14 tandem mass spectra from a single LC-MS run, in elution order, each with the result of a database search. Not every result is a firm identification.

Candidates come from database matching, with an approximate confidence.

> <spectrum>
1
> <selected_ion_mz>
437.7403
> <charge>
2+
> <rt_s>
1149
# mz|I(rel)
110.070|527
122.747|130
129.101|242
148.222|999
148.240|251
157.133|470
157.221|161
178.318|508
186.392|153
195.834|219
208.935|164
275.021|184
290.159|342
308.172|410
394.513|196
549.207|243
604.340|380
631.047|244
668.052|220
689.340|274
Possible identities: none found

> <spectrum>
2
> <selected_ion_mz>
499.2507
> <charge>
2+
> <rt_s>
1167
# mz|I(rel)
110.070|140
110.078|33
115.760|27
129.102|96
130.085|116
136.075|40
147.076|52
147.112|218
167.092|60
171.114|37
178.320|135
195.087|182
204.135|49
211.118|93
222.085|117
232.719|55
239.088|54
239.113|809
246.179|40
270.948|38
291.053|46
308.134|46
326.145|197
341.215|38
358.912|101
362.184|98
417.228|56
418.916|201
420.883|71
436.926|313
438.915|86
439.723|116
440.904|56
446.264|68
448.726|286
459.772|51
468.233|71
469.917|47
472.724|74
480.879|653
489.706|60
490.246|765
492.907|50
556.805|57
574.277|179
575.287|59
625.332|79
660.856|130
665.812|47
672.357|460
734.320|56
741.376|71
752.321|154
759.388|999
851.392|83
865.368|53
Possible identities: unassigned

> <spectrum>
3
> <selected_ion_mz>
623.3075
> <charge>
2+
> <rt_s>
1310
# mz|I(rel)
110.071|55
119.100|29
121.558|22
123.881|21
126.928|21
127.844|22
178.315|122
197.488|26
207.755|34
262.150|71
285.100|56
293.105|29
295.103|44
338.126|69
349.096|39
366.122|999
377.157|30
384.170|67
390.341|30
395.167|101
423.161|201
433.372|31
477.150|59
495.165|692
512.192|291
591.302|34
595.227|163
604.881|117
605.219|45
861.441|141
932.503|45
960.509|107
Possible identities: unknown

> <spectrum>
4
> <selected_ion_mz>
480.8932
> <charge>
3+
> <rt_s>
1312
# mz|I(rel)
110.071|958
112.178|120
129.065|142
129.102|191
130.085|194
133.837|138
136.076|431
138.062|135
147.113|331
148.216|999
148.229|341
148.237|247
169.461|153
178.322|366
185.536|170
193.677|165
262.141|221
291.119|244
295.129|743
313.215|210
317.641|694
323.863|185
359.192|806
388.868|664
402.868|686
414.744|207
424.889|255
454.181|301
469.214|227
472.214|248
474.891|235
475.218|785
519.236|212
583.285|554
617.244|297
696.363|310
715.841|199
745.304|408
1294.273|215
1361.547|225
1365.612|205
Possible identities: none found

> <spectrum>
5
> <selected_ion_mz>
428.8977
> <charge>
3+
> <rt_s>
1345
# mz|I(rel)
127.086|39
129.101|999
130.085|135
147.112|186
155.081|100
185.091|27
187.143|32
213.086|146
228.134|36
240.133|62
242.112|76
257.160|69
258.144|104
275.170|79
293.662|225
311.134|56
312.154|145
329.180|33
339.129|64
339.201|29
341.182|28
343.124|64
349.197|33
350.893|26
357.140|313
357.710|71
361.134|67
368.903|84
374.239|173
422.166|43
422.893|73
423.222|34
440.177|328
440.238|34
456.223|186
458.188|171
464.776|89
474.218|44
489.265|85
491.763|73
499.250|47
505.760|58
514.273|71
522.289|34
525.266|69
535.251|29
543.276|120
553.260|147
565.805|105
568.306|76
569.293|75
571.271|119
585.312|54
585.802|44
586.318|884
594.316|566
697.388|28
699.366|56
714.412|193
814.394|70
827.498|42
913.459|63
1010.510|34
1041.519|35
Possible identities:
1. KEESPAPAAEKK, probability 0.45
Peaks accounted for: 129.101 y1-H2O, 130.085 y1-NH3, 147.112 y1, 185.091 b3-H2O++, 240.133 b2-H2O, 258.144 b2, 349.197 y7-NH3++, 357.710 y7++, 422.893 precursor-H2O+++, 423.222 precursor-NH3+++, 474.218 b4, 505.760 y10-NH3++, 514.273 y10++, 543.276 a5, 553.260 b5-H2O, 571.271 b5, 697.388 y7-NH3, 714.412 y7, 1010.510 y10-NH3

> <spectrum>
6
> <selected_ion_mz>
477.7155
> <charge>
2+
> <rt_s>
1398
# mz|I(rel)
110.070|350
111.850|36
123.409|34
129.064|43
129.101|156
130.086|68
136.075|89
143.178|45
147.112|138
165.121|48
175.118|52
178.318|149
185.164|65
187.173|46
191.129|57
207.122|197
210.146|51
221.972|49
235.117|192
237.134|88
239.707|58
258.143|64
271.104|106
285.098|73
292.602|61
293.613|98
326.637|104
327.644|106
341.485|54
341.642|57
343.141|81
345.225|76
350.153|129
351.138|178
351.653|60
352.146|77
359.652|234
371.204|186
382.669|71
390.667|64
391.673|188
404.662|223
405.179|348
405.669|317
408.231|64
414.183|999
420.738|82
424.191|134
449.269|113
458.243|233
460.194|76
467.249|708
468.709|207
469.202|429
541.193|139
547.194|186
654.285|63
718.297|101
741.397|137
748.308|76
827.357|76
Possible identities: unidentified

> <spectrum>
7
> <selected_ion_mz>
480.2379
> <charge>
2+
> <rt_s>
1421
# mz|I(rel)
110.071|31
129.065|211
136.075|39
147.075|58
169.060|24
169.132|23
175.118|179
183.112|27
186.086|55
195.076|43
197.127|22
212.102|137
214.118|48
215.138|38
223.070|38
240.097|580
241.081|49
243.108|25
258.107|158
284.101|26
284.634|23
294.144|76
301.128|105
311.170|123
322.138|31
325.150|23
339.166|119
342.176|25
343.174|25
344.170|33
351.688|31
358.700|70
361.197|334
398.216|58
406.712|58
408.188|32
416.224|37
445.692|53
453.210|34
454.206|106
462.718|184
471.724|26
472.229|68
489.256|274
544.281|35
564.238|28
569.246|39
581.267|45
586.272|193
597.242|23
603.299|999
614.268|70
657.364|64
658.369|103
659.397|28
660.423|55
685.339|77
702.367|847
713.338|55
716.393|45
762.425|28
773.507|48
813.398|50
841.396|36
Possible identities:
1. EQVNQWR, probability 0.95
Monoisotopic mass: 958.4621 Da
Error: -0.9 ppm
Bond coverage: 5 of 6
Order not fixed by the main ion series: E1-Q2
Peaks accounted for: 175.118 y1, 214.118 internal VN, 240.097 b2-H2O, 241.081 b2-NH3, 243.108 internal NQ, 258.107 b2, 339.166 b3-H2O, 342.176 internal QVN, 343.174 y5-NH3++, 344.170 y2-NH3, 351.688 y5++, 361.197 y2, 453.210 b4-H2O, 471.724 precursor-NH3++, 472.229 y3-NH3, 489.256 y3, 581.267 b5-H2O, 586.272 y4-NH3, 603.299 y4, 685.339 y5-NH3, 702.367 y5, 813.398 y6-NH3

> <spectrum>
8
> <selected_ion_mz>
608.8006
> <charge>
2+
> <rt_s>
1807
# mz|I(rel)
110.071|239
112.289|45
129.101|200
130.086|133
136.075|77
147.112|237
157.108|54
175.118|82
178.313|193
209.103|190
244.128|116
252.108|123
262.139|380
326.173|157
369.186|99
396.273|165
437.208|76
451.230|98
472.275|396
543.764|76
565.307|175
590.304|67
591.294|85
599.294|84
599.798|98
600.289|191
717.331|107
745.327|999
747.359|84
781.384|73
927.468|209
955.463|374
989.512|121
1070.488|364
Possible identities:
1. RSWEGEPLDK, probability 0.70
Peaks accounted for: 129.101 y1-H2O, 130.086 y1-NH3, 147.112 y1, 244.128 y2-H2O, 262.139 y2, 326.173 internal PLD, 472.275 y4, 599.798 precursor-H2O++, 600.289 precursor-NH3++, 717.331 a6, 745.327 b6, 927.468 a8, 955.463 b8, 1070.488 b9

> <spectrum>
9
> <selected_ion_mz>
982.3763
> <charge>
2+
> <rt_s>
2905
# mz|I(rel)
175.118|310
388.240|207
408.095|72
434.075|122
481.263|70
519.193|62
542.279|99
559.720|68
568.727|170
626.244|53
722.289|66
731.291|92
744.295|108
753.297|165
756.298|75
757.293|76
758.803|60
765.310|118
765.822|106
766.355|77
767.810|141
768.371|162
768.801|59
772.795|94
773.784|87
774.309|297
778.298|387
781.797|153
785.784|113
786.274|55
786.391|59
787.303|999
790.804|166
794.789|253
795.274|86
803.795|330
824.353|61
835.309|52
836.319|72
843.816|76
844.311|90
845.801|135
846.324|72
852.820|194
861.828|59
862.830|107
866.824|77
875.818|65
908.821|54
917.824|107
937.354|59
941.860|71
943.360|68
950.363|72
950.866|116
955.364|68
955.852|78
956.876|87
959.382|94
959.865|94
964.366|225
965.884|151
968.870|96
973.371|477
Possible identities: no peptide assigned

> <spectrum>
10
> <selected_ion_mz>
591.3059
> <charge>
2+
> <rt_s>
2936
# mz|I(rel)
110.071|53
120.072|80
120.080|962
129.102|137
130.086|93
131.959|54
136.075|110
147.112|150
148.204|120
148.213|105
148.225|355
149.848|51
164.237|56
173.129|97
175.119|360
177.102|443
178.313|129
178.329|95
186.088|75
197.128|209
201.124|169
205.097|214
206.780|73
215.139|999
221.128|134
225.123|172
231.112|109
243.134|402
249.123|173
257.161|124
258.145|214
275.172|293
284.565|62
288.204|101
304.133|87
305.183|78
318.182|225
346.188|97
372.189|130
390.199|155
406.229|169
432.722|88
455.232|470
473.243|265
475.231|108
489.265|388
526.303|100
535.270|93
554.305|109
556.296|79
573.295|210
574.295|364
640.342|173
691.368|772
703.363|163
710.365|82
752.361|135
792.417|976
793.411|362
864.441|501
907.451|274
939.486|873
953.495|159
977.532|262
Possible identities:
1. ELFTVGETSAK, probability 0.95
Monoisotopic mass: 1180.5976 Da
Error: -0.3 ppm
Bond coverage: 7 of 10
Order not fixed by the main ion series: E1-L2, V5-G6, S9-A10
Peaks accounted for: 120.080 imm F, 129.102 y1-H2O, 130.086 y1-NH3, 147.112 y1, 201.124 y2-NH3, 215.139 a2, 221.128 internal FT-CO, 225.123 b2-H2O, 231.112 internal FT-H2O, 243.134 b2, 249.123 internal FT, 258.145 internal TVG, 305.183 y3, 346.188 y7++, 372.189 b3-H2O, 390.199 b3, 406.229 y4, 473.243 b4-H2O, 535.270 y5, 691.368 y7, 792.417 y8, 939.486 y9

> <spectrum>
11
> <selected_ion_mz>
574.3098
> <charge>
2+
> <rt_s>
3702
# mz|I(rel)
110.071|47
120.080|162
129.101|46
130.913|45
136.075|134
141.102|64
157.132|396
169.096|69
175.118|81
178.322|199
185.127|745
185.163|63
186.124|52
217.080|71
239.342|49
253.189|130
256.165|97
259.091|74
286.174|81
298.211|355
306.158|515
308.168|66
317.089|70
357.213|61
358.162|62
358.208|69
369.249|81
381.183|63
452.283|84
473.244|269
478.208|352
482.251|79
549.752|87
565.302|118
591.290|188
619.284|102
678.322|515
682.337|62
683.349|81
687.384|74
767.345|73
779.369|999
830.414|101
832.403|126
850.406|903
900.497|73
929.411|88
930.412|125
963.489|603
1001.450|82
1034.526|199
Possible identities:
1. ALIASM(ox)LQER, probability 0.55
Peaks accounted for: 157.132 a2, 175.118 y1, 185.127 b2, 298.211 b3, 369.249 b4, 381.183 y6-H2O++, 473.244 y8-H2O++, 482.251 y8++, 565.302 precursor-H2O++, 779.369 y6, 832.403 y7-H2O, 850.406 y7, 963.489 y8

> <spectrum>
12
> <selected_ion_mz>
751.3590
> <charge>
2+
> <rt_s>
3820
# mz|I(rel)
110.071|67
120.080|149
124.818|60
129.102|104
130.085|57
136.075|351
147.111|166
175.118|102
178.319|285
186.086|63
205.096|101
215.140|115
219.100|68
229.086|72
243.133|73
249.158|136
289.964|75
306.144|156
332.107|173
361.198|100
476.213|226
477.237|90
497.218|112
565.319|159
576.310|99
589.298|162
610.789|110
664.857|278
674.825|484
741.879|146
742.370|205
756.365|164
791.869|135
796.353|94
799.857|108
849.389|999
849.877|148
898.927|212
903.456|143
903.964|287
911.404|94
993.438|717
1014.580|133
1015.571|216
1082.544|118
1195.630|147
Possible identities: not identified

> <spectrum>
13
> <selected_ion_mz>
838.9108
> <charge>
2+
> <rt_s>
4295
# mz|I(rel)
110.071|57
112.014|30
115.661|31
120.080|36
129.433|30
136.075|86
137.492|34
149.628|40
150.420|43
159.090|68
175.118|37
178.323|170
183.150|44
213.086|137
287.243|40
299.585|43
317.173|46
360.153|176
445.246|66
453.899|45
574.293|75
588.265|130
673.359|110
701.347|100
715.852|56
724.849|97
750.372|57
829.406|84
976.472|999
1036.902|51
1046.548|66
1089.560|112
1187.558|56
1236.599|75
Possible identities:
1. LDPDFLPESEYPVR, probability 0.90
Monoisotopic mass: 1675.8094 Da
Error: -1.4 ppm
Bond coverage: 6 of 13
Order not fixed by the main ion series: L1-D2, P3-D4, P7-E8, S9-V13
Peaks accounted for: 120.080 imm F, 136.075 imm Y, 175.118 y1, 213.086 internal DP, 360.153 internal PDF, 588.265 b5, 701.347 b6, 715.852 y12-H2O++, 724.849 y12++, 750.372 y6, 976.472 y8, 1089.560 y9, 1236.599 y10

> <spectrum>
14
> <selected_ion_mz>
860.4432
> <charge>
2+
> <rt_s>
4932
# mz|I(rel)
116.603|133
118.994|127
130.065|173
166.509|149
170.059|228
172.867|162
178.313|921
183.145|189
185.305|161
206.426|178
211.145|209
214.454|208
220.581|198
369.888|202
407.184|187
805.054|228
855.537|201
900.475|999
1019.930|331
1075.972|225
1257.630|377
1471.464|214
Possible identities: no confident match

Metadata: Species in the dataset: Yarrowia lipolytica and Rhodotorula toruloides. Protease for the digest: trypsin. Dissociation method: HCD.